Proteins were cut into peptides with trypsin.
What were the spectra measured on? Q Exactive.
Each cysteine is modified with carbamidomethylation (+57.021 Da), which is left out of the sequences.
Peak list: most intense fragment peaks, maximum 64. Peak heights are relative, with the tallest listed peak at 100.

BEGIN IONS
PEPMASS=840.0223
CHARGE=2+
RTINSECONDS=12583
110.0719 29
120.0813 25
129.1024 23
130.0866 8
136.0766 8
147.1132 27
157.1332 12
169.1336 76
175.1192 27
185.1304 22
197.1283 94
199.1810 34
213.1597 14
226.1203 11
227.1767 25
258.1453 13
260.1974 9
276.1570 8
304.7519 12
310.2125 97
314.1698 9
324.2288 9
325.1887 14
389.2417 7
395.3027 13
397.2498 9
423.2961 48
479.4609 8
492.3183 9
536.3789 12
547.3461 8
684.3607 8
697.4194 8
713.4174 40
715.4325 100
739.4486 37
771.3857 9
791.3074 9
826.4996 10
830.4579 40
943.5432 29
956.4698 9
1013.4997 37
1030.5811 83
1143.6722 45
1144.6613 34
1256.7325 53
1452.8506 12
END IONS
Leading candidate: ILPVLLSLDPASSIIK (99%)
Modifications: none
Formula: C79H139N17O22
Calculated monoisotopic mass: 1678.0281 Da
Measured neutral mass: 1678.030 Da
Ion assignments:
129.1024  y1-H2O
130.0866  y1-NH3
147.1132  y1
169.1336  PV-CO internal
197.1283  PV internal
199.1810  a2
213.1597  VL internal
227.1767  b2
260.1974  y2
310.2125  LPV internal
324.2288  b3
395.3027  a4
423.2961  b4
536.3789  b5
547.3461  y5
697.4194  y7-H2O
715.4325  y7
830.4579  y8
943.5432  y9
1030.5811  y10
1143.6722  y11
1256.7325  y12
1452.8506  y14